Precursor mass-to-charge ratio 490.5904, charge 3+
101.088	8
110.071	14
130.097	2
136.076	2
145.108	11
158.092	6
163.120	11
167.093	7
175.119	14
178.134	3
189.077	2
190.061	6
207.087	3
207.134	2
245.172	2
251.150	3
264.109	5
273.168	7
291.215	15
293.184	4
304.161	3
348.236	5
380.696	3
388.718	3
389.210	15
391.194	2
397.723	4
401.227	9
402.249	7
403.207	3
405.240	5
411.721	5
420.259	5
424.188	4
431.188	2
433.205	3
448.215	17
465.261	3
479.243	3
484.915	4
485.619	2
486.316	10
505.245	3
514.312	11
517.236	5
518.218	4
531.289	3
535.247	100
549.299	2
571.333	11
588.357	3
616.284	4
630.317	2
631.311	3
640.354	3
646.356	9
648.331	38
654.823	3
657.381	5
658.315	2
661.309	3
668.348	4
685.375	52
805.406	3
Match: (itraq4)-QAGLGNHLSGSER (confidence 0.99)
Molecular formula: C57[13C]3H100N21[15N]O21; Calculated mass: 1468.7504 Da; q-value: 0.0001; From protein: Transforming growth factor-beta-induced protein ig-h3 (TGFBI, Q15582); Measured neutral mass: 1468.749 Da; Residues whose order the peaks leave open: A2-G3
Peak labels:
- y(5)+, 535.247
- b(6)+, 685.375
- y(6)+, 648.331
- y(4)+, 448.215
- H immonium, 110.071
- y(1)+, 175.119
- b(5)+, 571.333
- whole tag, 145.108
- b(4)+, 514.312
- a(4)+, 486.316
- b(3)+, 401.227
- b(1)+, 273.168
- y(1)-NH3+, 158.092
- y(5)-H2O+, 517.236
- a(6)+, 657.381
- b(7)++, 411.721
- p-NH3+++, 484.915
- y(5)-NH3+, 518.218
- b(6)-NH3+, 668.348
- b(7)-NH3++, 403.207
- b(10)-H2O++, 531.289
- int HL, 251.150
- y(2)+, 304.161
- b(7)-NH3+, 805.406
- y(6)-NH3+, 631.311
- y(6)-H2O+, 630.317
- a(1)+, 245.172
- y(4)-NH3+, 431.188
- y(3)+, 391.194

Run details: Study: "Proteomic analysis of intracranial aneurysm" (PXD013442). The sample originates from Homo sapiens. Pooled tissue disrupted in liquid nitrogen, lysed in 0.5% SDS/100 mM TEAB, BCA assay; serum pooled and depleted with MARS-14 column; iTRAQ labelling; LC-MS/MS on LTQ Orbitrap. Sample details: material: brain vessel tissue; groups in itraq mix: control and three intracranial aneurysm subgroups (pooled). The proteins underwent trypsin digestion. Instrument used: LTQ Orbitrap. Fragmentation used: HCD.